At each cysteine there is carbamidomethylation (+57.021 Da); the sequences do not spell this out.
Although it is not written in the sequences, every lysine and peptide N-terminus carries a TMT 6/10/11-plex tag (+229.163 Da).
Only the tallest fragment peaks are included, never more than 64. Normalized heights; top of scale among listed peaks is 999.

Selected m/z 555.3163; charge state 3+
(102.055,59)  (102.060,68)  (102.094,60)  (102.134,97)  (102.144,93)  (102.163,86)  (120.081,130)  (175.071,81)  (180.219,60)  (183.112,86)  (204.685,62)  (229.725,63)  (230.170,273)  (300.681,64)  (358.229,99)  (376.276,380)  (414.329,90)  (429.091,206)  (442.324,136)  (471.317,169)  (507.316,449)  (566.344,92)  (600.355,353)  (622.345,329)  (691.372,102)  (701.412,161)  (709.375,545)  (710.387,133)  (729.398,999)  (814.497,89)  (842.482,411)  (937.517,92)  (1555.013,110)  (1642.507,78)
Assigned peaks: 376.276 -> y1 | 507.316 -> y2 | 622.345 -> y3 | 709.375 -> y4 | 358.229 -> b1 | 471.317 -> b2 | 600.355 -> b3 | 729.398 -> b4 | 842.482 -> b5 | 102.055 -> immonium E | 230.170 -> whole tag
Possible peptides: {"QLEELLSDMK": "high"}
Modified residues: only the fixed ones
Elemental formula: C67[13C]8H128N14[15N]2O23S
Bond coverage: 9 of 9
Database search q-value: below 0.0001
Measured neutral mass: 1662.927 Da

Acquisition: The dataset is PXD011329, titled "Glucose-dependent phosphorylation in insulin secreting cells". Sample origin: Rattus norvegicus. Experimental condition: strain: INS-1E; material: cell lysate; medium: Krebs-Ringer bicarbonate HEPES buffer; multiplexed conditions: high glucose 16.7 mM and low glucose 2.5 mM at 5, 30 and 60 min. Protein digestion was performed with trypsin. Instrument: LTQ Orbitrap Elite.